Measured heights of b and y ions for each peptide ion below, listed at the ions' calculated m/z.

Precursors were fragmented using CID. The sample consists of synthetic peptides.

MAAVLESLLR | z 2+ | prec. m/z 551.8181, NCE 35
175.119 77 y1
203.085 89 b2
274.122 247 b3
288.203 157 y2
365.727 11 y6++
373.190 335 b4
401.287 82 y3
415.261 16 y7++
450.779 49 y8++
486.274 298 b5
486.298 298 y9++
488.319 210 y4
615.317 120 b6
617.362 532 y5
702.349 56 b7
730.446 999 y6
815.433 104 b8
829.514 246 y7
900.551 338 y8
928.517 92 b9
971.588 77 y9

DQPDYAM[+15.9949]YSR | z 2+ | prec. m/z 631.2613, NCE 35
244.093 189 b2
262.151 10 y2
322.147 1 y5++
341.146 3 b3
425.214 20 y3
456.173 8 b4
461.192 1 y7++
509.719 999 y8++
572.250 24 y4
573.748 23 y9++
619.236 32 b5
643.287 57 y5
690.273 14 b6
806.350 33 y6
837.308 15 b7
921.377 21 y7
1000.372 16 b8
1018.430 871 y8
1087.404 11 b9

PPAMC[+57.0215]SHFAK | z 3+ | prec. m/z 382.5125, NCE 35
147.113 49 y1
183.113 20 y3++
195.113 13 b2
218.150 35 y2
251.642 64 y4++
266.150 16 b3
295.158 29 y5++
365.218 175 y3
375.174 29 y6++
391.160 81 b7++
397.190 42 b4
440.694 33 y7++
464.694 199 b8++
476.212 117 y8++
500.212 211 b9++
502.277 71 y4
524.739 999 y9++
557.221 31 b5
589.309 54 y5
644.253 36 b6
749.340 30 y6
781.312 32 b7
880.380 40 y7
951.418 13 y8

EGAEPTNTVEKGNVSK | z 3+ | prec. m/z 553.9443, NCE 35
167.110 1 y3++
187.071 1 b2
224.132 1 y4++
234.145 1 y2
258.108 3 b3
316.690 5 y6++
333.213 1 y3
381.211 4 y7++
387.151 6 b4
447.256 2 y4
481.269 9 y9++
484.204 1 b5
504.278 7 y5
538.291 15 y10++
585.251 1 b6
588.815 19 y11++
607.288 1 b12++
632.373 1 y6
637.341 999 y12++
664.310 1 b13++
699.294 1 b7
701.862 29 y13++
713.844 1 b14++
737.381 13 y14++
757.360 2 b15++
761.415 2 y7
765.892 4 y15++
800.342 1 b8
860.484 1 y8
899.411 1 b9
961.531 1 y9
1028.453 1 b10
1075.574 1 y10

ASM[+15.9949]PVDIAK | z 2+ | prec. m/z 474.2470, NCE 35
147.113 7 y1
159.076 14 b2
218.150 15 y2
273.168 1 y5++
306.112 132 b3
321.695 2 y6++
331.234 44 y3
395.212 742 y7++
403.165 3 b4
438.728 122 y8++
446.261 65 y4
502.233 18 b5
545.329 12 y5
617.260 30 b6
642.382 999 y6
730.344 14 b7
789.417 75 y7
801.381 20 b8
876.450 1 y8

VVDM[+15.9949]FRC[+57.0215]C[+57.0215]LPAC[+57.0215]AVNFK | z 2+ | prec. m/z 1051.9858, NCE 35
294.181 7 y2
314.171 2 b3
408.224 172 y3
461.206 22 b4
507.293 93 y4
510.271 3 y9++
578.330 121 y5
590.286 10 y10++
599.264 33 b9++
608.275 25 b5
647.791 34 b10++
683.309 25 b11++
738.360 136 y6
748.352 34 y12++
763.325 57 b12++
764.376 74 b6
798.843 80 b13++
809.397 104 y7
821.886 45 y13++
848.377 83 b14++
905.399 87 b15++
906.450 999 y8
924.407 84 b7
978.933 336 b16++
1084.437 87 b8
1179.565 73 y10
1197.521 919 b9
1294.574 33 b10
1339.596 98 y11
1365.611 196 b11
1495.697 34 y12
1525.642 81 b12
1596.679 136 b13
1642.765 5 y13
1695.747 288 b14
1809.790 99 b15
1956.859 22 b16

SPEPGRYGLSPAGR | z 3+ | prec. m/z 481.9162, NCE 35
152.092 3 y3++
175.119 10 y1
185.092 114 b2
200.619 57 y4++
232.140 11 y2
244.135 50 y5++
303.178 38 y3
312.659 3 b6++
314.135 224 b3
329.188 1 y7++
400.230 204 y4
411.187 9 b4
422.701 32 b8++
468.209 8 b5
479.243 1 b9++
487.262 46 y5
517.281 50 y10++
522.759 72 b10++
565.807 999 y11++
571.285 3 b11++
600.346 15 y6
624.310 7 b6
630.328 445 y12++
635.315 9 b13++
657.368 41 y7
678.855 13 y13++
787.373 2 b7
820.431 4 y8
844.395 7 b8
957.479 13 b9
1044.511 10 b10

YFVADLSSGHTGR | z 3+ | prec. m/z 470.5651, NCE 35
167.098 1 y3++
175.119 6 y1
232.140 4 y2
235.627 4 y4++
264.138 2 y5++
307.654 9 y6++
311.139 248 b2
333.188 9 y3
351.170 25 y7++
407.712 64 y8++
410.207 56 b3
465.225 18 y9++
470.247 1 y4
481.245 5 b4
500.744 289 y10++
527.268 16 y5
539.254 5 b10++
550.278 999 y11++
589.777 4 b11++
596.271 10 b5
614.300 14 y6
618.288 1 b12++
623.812 161 y12++
701.333 19 y7
709.356 4 b6
796.388 2 b7
814.417 2 y8
883.420 1 b8
929.444 2 y9
1000.481 1 y10

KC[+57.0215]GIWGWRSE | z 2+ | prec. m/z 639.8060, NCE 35
235.092 31 y2
289.133 78 b2
323.163 1 b5++
346.154 7 b3
391.194 119 y3
410.690 11 y6++
459.238 101 b4
467.233 14 y7++
522.763 200 b8++
566.279 383 b9++
575.759 268 y9++
577.273 105 y4
634.294 342 y5
645.318 13 b5
702.339 45 b6
820.374 999 y6
888.419 92 b7
933.458 111 y7
990.479 611 y8
1044.520 21 b8
1131.552 49 b9
1150.510 887 y9

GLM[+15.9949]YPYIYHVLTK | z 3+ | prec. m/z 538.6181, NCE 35
171.113 26 b2
181.126 1 y3++
248.160 2 y2
299.190 2 y5++
318.148 49 b3
361.245 4 y3
380.721 9 y6++
437.263 10 y7++
481.212 14 b4
518.795 12 y8++
567.321 159 y9++
578.264 8 b5
597.372 10 y5
627.305 5 b10++
648.853 316 y10++
683.847 4 b11++
722.371 999 y11++
734.371 6 b12++
741.328 6 b6
760.435 17 y6
778.913 4 y12++
854.412 4 b7
873.519 18 y7
1017.475 1 b8
1036.583 4 y8
1133.635 16 y9
1253.602 1 b10
1296.699 1 y10